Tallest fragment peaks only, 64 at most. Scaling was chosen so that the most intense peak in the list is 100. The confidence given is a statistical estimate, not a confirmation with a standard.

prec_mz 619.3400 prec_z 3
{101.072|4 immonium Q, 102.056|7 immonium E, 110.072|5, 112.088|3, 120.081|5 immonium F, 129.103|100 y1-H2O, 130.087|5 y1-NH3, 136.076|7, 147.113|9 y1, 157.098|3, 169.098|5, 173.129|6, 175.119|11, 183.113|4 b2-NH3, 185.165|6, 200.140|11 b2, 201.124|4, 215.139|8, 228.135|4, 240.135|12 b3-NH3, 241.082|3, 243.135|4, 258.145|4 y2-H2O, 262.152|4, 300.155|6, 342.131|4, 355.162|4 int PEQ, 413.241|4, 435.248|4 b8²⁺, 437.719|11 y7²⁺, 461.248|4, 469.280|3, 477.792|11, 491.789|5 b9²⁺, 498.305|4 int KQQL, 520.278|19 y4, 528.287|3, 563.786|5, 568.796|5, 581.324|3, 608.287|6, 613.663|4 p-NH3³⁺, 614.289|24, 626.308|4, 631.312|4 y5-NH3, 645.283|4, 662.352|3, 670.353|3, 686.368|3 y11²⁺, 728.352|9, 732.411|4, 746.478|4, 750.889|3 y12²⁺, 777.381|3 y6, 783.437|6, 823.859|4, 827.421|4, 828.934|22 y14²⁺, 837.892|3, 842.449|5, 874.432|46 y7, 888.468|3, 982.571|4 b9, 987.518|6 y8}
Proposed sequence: AKGVEKQQLPEQPFEK
Confidence: high
Formula: C83H134N22O26 | Mass error: +7.6 ppm | Intensity explained: 59% | Bonds covered: 8 of 15 | Order not shown by the fragments: A1-K2, G3-V4, K6-Q8, E11-Q12, P13-E15

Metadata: Sampled organism(s): Homo sapiens. The sample: strain: K562; material: nuclear fraction; extract: total protein; method: nanoLC-MS/MS Q Exactive Plus, data-dependent. Proteins were digested with trypsin. Fragmented by HCD.